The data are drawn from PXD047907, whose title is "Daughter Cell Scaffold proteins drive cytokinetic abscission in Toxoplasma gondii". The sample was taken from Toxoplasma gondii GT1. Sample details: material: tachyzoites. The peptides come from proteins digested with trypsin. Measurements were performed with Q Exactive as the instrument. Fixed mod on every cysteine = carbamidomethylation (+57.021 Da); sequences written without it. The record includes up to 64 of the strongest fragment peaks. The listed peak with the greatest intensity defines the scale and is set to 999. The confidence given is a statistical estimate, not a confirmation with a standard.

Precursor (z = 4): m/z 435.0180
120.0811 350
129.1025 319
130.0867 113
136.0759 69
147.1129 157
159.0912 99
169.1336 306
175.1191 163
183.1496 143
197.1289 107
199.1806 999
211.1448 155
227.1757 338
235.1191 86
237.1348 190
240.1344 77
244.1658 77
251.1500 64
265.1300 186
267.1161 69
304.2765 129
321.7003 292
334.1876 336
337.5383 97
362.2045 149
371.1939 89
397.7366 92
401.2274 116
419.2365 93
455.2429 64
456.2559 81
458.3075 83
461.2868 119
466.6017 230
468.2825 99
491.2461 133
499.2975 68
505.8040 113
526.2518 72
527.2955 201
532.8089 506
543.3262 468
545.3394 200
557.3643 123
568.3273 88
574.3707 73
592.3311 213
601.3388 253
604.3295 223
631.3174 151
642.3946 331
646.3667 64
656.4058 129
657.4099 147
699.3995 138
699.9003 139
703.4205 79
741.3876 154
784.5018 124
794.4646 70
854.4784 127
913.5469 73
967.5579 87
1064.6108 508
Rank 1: LLIPVHPLLHIESQK 0.99
Modified residues: none; Formula: C82H137N21O20; Monoisotopic mass: 1736.0349 Da; Bonds covered: 11 of 14; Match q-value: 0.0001; Source protein: PH domain-containing protein (TGGT1_226340, S7UXI5); Protein positions: 565-579; Residues the ladder does not order: P4-V5, S13-Q14
Ions assigned: {"129.1025": "y1-18", "130.0867": "y1-17", "147.1129": "y1", "169.1336": "int. PV-28", "183.1496": "int. IP-28", "197.1289": "int. PV", "199.1806": "a2", "211.1448": "int. IP", "227.1757": "b2", "235.1191": "int. HP", "237.1348": "int. VH", "251.1500": "int. LH", "334.1876": "int. PVH", "362.2045": "y3", "371.1939": "y6^2", "401.2274": "y10^3", "461.2868": "int. HPLL", "466.6017": "y12^3", "491.2461": "y4", "532.8089": "y9^2", "574.3707": "int. PLLHI", "592.3311": "y10-18^2", "601.3388": "y10^2", "604.3295": "y5", "657.4099": "int. PVHPLL", "699.3995": "y12^2", "699.9003": "y12^2 M+1", "741.3876": "y6", "854.4784": "y7", "967.5579": "y8", "1064.6108": "y9"}